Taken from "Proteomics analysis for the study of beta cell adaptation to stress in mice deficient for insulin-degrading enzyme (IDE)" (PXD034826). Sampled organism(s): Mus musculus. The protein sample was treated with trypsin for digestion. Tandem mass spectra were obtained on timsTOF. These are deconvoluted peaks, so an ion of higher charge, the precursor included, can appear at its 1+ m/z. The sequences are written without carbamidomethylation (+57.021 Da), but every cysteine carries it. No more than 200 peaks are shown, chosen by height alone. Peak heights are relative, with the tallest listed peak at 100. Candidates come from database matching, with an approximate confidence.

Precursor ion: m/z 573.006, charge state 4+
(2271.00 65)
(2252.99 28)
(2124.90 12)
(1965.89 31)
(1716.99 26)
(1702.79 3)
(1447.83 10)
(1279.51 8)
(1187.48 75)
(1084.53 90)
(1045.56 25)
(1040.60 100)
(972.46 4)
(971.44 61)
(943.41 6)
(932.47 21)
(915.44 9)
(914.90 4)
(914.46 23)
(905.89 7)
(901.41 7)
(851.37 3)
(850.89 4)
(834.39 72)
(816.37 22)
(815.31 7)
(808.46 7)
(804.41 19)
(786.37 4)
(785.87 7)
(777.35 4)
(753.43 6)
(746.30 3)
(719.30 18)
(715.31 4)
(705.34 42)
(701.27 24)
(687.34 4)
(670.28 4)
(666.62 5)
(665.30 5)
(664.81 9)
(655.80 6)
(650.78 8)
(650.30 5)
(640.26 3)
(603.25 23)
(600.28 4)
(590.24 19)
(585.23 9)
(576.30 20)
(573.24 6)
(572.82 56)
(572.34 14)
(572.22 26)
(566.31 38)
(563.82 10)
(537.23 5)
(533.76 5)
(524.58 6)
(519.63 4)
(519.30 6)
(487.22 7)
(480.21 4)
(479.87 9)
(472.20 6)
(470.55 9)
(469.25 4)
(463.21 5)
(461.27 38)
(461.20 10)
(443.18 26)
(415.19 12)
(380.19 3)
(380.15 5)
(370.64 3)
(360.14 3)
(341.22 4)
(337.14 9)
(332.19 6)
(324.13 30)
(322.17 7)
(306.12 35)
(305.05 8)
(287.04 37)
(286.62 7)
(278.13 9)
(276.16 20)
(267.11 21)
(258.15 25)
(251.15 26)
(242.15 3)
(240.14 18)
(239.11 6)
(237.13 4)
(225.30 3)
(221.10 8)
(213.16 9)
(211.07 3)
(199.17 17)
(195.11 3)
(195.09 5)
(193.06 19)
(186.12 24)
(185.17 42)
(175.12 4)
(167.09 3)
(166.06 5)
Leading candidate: EGHHEEGGKEDLHEEDGKEK
Assignment confidence: confident, 99%
Mods: none | Calculated monoisotopic mass: 2287.9941 Da | Explained intensity: 51% | Bond coverage: 13 of 19 | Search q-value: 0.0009 | From protein: High mobility group nucleosome-binding domain-containing protein 5 (Hmgn5, Q9JL35) | Residues: 336-355 | Protein's organism: Mus musculus
Peaks accounted for:
- 167.09: int(GH-28)
- 186.12: int(GK)
- 195.09: int(GH)
- 239.11: int(HE-28)
- 251.15: int(LH)
- 258.15: y2-18
- 267.11: int(HE)
- 276.16: y2
- 286.62: b5-18^2
- 306.12: b3-18
- 324.13: b3
- 360.14: b6^2
- 380.19: int(LHE)
- 443.18: b4-18
- 461.20: b4
- 461.27: y4
- 472.20: b9-18^2
- 533.76: y9-18^2
- 537.23: b10-17^2
- 576.30: y5
- 590.24: b5
- 600.28: y10^2
- 603.25: b11^2
- 650.78: b12-18^2
- 655.80: y11-18^2
- 664.81: y11^2
- 687.34: y6-18
- 701.27: b6-18
- 705.34: y6
- 719.30: b13-18^2
- 777.35: y14-17^2
- 785.87: y14^2
- 786.37: y14^2 M+1
- 815.31: b8-18
- 816.37: y7-18
- 834.39: y7
- 914.90: y16^2
- 943.41: b9-18
- 971.44: y8
- 1084.53: y9
- 1187.48: b11-18
- 1965.89: y17
- 2124.90: b19-18